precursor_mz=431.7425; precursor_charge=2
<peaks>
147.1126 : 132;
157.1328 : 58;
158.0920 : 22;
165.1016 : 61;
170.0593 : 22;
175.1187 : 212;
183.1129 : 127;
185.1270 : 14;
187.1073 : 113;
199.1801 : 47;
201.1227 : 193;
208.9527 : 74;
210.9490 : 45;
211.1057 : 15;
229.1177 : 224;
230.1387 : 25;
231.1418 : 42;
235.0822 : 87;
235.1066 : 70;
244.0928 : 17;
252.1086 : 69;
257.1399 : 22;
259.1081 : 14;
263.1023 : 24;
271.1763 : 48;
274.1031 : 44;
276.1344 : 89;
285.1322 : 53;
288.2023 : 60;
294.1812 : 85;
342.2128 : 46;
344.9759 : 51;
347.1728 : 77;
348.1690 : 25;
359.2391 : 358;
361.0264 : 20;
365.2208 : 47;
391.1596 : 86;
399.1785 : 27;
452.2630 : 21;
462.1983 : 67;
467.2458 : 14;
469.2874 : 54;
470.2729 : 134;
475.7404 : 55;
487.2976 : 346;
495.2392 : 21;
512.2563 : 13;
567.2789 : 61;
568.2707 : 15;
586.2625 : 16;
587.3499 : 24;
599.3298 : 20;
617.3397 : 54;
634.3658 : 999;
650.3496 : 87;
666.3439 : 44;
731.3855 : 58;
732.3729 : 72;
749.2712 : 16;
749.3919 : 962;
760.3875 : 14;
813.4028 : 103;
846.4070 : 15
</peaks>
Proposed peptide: IDFQAIR - firm, 99%
PTMs: none
Monoisotopic mass: 861.4709 Da
Share of listed intensity explained: 71%
Bonds covered: 6 of 6
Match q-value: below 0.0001
Precursor neutral mass: 861.470 Da
Interpreted peaks:
y_1	175.12
y_2	288.20
y_3	359.24
y_4	487.30
y_5	634.37
y_6	749.39
b_2	229.12
y_1-NH3	158.09
y_2-NH3	271.18
y_3-NH3	342.21
y_4-H2O	469.29
y_4-NH3	470.27
y_5-NH3	617.34
y_6-H2O	731.39
y_6-NH3	732.37
b_2-H2O	211.11
a_2	201.12
internal AI-CO	157.13
internal AI	185.13
internal DF-CO	235.11
internal DF	263.10
internal FQ	276.13
internal FQA	347.17
internal DFQ	391.16
internal DFQA	462.20

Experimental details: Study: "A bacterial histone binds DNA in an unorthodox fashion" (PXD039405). Sample details: organism: Bdellovibrio bacteriovorus; material: cells; extract: whole cell extract; method: Q Exactive, HCD, 120 min gradient. Digested with trypsin. Fragmented using HCD.